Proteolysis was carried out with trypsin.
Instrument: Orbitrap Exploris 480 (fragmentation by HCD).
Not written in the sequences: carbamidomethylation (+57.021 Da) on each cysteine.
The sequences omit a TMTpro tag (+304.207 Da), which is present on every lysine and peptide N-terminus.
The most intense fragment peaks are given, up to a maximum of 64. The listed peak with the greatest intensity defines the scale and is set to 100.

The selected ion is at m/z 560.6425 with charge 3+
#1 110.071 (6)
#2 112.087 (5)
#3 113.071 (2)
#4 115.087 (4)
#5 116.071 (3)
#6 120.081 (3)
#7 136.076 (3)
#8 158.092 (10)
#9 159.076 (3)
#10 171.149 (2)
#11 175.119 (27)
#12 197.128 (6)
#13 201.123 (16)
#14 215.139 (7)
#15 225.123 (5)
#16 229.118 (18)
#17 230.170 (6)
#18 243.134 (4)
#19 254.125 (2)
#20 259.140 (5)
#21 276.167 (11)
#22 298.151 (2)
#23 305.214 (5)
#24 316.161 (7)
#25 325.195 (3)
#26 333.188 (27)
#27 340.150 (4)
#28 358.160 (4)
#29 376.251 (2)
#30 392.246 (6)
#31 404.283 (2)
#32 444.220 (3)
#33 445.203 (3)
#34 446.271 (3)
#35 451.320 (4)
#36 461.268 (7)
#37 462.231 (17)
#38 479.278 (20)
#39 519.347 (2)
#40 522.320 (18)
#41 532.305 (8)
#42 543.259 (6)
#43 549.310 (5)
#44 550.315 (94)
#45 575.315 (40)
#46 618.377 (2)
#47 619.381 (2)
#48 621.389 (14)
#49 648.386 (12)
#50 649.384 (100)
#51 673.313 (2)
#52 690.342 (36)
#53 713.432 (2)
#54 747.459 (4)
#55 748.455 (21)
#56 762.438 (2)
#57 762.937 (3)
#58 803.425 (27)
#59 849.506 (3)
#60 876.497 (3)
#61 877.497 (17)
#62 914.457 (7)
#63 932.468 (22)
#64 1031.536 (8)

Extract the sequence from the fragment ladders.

The 3+ precursor ion, m/z 560.6425, has neutral mass 1678.906 Da.

y series, C-terminal residue first, counted from water plus a proton (19.018):
y1 175.119: +156.101 = R
y2 276.167: +101.048 = T
y3 333.188: +57.021 = G
y4 462.231: +129.043 = E
y5 575.315: +113.084 = L/I
y6 690.342: +115.027 = D
y7 803.425: +113.083 = L/I
y8 932.468: +129.043 = E
y9 1031.536: +99.068 = V
The gap from the last y ion to the whole peptide (MH+) is 648.38, which corresponds to a stretch that the mass alone does not identify

b series from the N-terminal end, starting value H+ (1.007):
b1 392.246: +391.239 = S with the terminal +304.21
b2 479.278: +87.032 = S
b3 550.315: +71.037 = A
b4 649.384: +99.069 = V
b5 748.455: +99.071 = V
b6 877.497: +129.042 = E

Calculated mass 1678.906 Da; matched peptide SSAVVELDLEGTR. Telling L from I takes more than these masses.

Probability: 99%
Assigned peaks: b4 = 649.384 | b3 = 550.315 | y5 = 575.315 | y6 = 690.342 | y7 = 803.425 | y3 = 333.188 | y1 = 175.119 | y8 = 932.468 | b5 = 748.455 | b2 = 479.278 | int. VE = 229.118 | a3 = 522.320 | y4 = 462.231 | b6 = 877.497 | int. VE-CO = 201.123 | a4 = 621.389 | y2 = 276.167 | y1-NH3 = 158.092 | b3-H2O = 532.305 | y9 = 1031.536 | b2-H2O = 461.268 | y8-H2O = 914.457 | y3-NH3 = 316.161 | int. EL-CO = 215.139 | b1 = 392.246 | int. EL-H2O = 225.123 | imm R-NH3 = 112.087 | tag ion = 305.214 | y2-NH3 = 259.140 | int. ELD = 358.160 | int. EL = 243.134 | int. ELD-H2O = 340.150 | y4-NH3 = 445.203 | y4-H2O = 444.220 | a6 = 849.506 | int. SA = 159.076 | y6-NH3 = 673.313